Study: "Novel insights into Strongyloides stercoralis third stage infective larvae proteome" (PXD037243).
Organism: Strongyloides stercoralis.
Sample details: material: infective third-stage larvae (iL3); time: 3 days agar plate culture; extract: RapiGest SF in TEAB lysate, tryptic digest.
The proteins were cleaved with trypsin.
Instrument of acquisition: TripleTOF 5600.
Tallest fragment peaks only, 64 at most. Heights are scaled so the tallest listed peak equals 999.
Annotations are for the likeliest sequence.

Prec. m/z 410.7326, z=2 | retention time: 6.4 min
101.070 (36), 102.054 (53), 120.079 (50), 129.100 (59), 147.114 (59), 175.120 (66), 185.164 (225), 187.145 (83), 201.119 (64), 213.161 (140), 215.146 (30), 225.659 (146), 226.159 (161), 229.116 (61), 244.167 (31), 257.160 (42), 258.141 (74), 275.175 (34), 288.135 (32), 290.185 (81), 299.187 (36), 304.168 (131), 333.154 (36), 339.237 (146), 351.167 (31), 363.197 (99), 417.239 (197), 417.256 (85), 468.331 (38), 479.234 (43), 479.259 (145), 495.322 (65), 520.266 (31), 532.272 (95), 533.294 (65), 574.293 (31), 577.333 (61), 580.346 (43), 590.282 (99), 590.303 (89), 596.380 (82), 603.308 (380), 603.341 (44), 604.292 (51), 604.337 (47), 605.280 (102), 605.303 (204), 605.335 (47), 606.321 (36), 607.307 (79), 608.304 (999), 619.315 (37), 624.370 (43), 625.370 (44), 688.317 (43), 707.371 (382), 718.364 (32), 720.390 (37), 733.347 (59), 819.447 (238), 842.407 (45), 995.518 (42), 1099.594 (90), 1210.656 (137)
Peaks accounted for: 102.054 is immonium E; 120.079 is immonium F; 147.114 is y1; 185.164 is a2; 213.161 is b2; 257.160 is y2-H2O; 258.141 is y2-NH3; 275.175 is y2; 333.154 is int. GFQ; 479.259 is y4; 590.303 is y5-H2O; 608.304 is y5; 707.371 is y6
Plausible peptides:
- IVEGFQK (99%)
PTMs: none | Precursor error: +1.9 ppm | Intensity explained: 36% | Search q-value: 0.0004 | Order not shown by the fragments: G4-F5